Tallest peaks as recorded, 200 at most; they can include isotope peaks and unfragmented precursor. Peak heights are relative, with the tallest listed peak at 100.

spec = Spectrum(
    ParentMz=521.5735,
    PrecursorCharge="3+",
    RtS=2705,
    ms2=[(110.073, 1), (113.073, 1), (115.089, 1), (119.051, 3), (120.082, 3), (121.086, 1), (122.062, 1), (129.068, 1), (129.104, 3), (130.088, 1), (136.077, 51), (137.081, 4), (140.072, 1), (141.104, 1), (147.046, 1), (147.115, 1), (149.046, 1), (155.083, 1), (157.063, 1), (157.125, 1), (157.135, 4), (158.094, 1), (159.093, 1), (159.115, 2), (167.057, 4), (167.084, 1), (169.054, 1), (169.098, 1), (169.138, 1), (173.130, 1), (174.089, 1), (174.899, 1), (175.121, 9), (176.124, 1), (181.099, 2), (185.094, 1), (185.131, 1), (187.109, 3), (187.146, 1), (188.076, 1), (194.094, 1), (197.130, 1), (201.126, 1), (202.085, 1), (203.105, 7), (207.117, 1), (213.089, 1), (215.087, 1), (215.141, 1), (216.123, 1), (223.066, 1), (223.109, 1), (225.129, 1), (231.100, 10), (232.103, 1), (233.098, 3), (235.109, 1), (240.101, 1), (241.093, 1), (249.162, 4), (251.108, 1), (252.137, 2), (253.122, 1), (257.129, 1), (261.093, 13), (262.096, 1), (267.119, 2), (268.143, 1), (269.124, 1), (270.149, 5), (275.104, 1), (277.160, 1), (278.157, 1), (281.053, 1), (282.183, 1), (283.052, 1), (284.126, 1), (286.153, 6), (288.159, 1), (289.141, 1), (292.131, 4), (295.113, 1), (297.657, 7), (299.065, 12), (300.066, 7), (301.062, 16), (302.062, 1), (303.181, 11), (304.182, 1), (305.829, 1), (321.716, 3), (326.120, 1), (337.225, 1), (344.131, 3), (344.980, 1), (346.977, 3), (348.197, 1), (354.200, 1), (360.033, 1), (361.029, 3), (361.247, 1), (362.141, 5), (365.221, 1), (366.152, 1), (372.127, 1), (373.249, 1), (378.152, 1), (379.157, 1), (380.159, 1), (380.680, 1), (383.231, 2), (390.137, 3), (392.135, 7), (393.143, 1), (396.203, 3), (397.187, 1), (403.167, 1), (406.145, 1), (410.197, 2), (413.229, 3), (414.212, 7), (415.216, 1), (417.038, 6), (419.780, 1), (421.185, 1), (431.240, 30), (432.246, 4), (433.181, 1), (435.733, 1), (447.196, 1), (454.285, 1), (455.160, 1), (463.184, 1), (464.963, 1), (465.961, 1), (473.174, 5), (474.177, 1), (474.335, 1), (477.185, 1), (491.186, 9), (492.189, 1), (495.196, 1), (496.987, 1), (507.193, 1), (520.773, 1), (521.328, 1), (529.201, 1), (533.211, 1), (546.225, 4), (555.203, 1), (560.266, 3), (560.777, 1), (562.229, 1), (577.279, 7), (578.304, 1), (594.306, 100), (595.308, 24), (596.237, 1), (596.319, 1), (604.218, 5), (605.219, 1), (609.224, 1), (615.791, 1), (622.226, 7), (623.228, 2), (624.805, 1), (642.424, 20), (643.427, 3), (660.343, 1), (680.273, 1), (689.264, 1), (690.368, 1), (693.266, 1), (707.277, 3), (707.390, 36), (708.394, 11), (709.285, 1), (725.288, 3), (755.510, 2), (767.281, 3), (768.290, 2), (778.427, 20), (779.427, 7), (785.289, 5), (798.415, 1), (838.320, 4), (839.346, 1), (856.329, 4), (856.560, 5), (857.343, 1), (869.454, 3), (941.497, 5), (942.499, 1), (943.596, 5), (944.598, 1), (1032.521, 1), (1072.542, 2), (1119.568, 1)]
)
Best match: TEMEMYAIYQQR - confident, 99%
PTMs: none | Monoisotopic mass: 1561.6905 Da | Precursor error: +5.2 ppm | Explained intensity: 68% | Bonds covered: 10 of 11 | Protein's organism: Homo sapiens | Precursor neutral mass: 1561.699 Da | Residues whose order the peaks leave open: T1-E2
Explained peaks: imm(Y) at 136.077, imm(Y) isotope at 137.081, int(AI-CO) at 157.135, y1-NH3 at 158.094, y1 at 175.121, y1 isotope at 176.124, int(AI) at 185.131, a2 at 203.105, int(YA-CO) at 207.117, b2-H2O at 213.089, y3 2+ at 216.123, b2 at 231.100, b2 isotope at 232.103, int(EM-CO) at 233.098, int(YA) at 235.109, int(QQ) at 257.129, int(EM) at 261.093, int(EM) isotope at 262.096, int(MY-CO) at 267.119, y2-NH3 at 286.153, y4-NH3 2+ at 289.141, int(YQ) at 292.131, int(MY) at 295.113, y4 2+ at 297.657, y2 at 303.181, y2 isotope at 304.182, b3-H2O at 344.131, int(YAI) at 348.197, y5 2+ at 354.200, b3 at 362.141, int(MYA) at 366.152, int(EME-H2O) at 372.127, int(EME) at 390.137, int(MEM) at 392.135, y3-H2O at 413.229, y3-NH3 at 414.212, y3-NH3 isotope at 415.216, y3 at 431.240, y3 isotope at 432.246, b4-H2O at 473.174, b4-H2O isotope at 474.177, b4 at 491.186, b4 isotope at 492.189, int(EMYA) at 495.196, int(MEMY) at 555.203, y4-NH3 at 577.279, y4 at 594.306, y4 isotope at 595.308, b5-H2O at 604.218, b5-H2O isotope at 605.219, b5 at 622.226, b5 isotope at 623.228, y5-NH3 at 690.368, y5 at 707.390, y5 isotope at 708.394, b6-H2O at 767.281, b6-H2O isotope at 768.290, y6 at 778.427, y6 isotope at 779.427, b6 at 785.289, b7-H2O at 838.320, b7 at 856.329, y7 at 941.497, y7 isotope at 942.499, y8 at 1072.542

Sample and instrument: Source organism: Homo sapiens. The enzyme used for digestion was trypsin. Ions fragmented via HCD.